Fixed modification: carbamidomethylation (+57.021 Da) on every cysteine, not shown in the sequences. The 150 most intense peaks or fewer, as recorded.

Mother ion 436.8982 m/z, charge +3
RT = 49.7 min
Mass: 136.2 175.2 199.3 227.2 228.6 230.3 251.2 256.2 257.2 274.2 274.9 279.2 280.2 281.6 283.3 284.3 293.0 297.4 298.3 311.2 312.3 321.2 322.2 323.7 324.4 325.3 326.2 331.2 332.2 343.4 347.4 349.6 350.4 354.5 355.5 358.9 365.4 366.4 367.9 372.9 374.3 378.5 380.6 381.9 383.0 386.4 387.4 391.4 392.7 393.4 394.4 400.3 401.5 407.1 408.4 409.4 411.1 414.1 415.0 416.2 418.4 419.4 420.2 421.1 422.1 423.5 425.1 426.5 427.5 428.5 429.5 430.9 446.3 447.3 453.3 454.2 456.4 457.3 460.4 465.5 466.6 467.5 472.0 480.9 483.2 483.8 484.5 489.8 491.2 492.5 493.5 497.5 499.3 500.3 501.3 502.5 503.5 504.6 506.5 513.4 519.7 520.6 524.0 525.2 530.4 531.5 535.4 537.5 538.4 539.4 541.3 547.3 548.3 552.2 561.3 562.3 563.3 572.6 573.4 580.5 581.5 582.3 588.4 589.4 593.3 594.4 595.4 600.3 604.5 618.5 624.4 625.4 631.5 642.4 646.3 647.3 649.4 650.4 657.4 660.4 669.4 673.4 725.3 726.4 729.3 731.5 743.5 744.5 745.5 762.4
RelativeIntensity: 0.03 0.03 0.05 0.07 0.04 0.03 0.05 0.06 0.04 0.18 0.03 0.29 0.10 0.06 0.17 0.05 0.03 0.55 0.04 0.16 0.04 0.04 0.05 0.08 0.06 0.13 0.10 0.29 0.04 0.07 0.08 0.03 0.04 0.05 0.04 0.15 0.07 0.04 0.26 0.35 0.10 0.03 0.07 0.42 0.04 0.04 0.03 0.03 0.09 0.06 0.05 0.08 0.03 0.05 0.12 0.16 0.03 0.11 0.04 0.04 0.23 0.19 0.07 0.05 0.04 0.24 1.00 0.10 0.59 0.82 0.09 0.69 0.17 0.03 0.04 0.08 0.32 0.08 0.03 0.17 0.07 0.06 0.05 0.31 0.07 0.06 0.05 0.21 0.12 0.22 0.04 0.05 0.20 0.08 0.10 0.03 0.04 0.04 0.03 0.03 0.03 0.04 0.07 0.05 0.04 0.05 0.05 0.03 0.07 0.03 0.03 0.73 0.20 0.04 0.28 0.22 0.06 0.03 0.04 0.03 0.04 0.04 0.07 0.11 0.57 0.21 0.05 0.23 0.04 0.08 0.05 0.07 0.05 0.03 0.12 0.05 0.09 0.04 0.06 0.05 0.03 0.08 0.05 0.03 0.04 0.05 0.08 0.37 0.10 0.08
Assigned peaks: 331.2: y3, 446.3: y4, 547.3: y5, 274.2: y5++, 660.4: y6, 374.3: y7++, 649.4: b5, 325.3: b5++, 762.4: b6, 381.9: b6++, 489.8: b8++, 372.9: b6-H2O++, 480.9: b8-H2O++, 430.9: prec-H2O+++, 447.3: y4 M+1, 548.3: y5 M+1, 650.4: b5 M+1
Ranked matches:
#1 IRYESLTDPSK	toss-up, 60%
Observed mass: 1307.673 Da

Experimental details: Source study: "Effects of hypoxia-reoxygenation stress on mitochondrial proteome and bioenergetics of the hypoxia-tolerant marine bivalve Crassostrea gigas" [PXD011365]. Sample species: Magallana gigas. Sample details: material: gill mitochondria; extract: phosphoprotein-enriched mitochondrial proteins. Digestion enzyme: trypsin. Fragmentation technique: CID. The fragment scans are low resolution (about ±0.5 m/z).